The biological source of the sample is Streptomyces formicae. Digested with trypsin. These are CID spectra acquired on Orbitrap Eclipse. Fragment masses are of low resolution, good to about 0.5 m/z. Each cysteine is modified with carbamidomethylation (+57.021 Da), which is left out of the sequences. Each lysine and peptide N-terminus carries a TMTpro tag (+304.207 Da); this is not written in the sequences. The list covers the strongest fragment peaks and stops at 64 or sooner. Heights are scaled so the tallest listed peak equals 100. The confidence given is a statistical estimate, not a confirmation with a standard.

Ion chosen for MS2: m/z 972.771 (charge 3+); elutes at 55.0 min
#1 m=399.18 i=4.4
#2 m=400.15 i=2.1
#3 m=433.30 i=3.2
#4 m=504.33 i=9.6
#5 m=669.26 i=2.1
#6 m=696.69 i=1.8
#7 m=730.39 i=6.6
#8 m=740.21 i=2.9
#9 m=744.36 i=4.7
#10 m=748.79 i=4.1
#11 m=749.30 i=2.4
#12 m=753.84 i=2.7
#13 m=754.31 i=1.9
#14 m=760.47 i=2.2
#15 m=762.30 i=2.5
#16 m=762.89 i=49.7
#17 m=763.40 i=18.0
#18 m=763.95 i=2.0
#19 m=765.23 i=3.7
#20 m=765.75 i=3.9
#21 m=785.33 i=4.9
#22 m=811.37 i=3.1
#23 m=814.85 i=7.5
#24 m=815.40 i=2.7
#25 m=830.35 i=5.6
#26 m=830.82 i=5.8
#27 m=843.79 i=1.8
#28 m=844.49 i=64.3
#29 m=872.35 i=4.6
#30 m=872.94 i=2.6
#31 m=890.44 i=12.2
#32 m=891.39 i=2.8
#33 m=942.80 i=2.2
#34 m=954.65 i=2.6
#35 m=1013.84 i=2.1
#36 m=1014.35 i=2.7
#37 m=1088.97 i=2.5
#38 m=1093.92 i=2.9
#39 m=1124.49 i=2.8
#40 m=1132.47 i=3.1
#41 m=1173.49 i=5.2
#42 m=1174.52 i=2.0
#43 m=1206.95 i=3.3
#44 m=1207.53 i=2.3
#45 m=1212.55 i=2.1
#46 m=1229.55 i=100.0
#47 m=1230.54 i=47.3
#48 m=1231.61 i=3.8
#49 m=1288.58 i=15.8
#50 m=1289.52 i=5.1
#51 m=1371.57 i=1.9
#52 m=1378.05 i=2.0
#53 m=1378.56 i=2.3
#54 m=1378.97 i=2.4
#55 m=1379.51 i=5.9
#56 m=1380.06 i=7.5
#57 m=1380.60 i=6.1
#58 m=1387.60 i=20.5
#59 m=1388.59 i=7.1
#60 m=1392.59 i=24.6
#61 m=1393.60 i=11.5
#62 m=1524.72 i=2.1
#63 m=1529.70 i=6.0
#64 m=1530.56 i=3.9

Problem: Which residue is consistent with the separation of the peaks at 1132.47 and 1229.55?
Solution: Taking the difference yields 97.08, in agreement with proline (P), residue mass 97.05.

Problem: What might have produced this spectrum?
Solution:
* GAAPECPADDVHYPGTYAAGCYNR [0.99]

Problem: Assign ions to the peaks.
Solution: 433.30 is b_2; 504.33 is b_3; 669.26 is y_5; 730.39 is b_5; 762.89 is b_12 2+; 811.37 is y_7; 814.85 is y_14 2+; 844.49 is b_13 2+; 890.44 is b_6; 891.39 is b_6 iso1; 1013.84 is y_18 2+; 1088.97 is b_18 2+; 1093.92 is y_19 2+; 1124.49 is b_19 2+; 1132.47 is y_10; 1173.49 is b_9; 1174.52 is b_9 iso1; 1206.95 is y_21 2+; 1212.55 is y_11-NH3; 1229.55 is y_11; 1230.54 is y_11 iso1; 1288.58 is b_10; 1289.52 is b_10 iso1; 1387.60 is b_11; 1388.59 is b_11 iso1; 1392.59 is y_12; 1393.60 is y_12 iso1; 1524.72 is b_12; 1529.70 is y_13; 1530.56 is y_13 iso1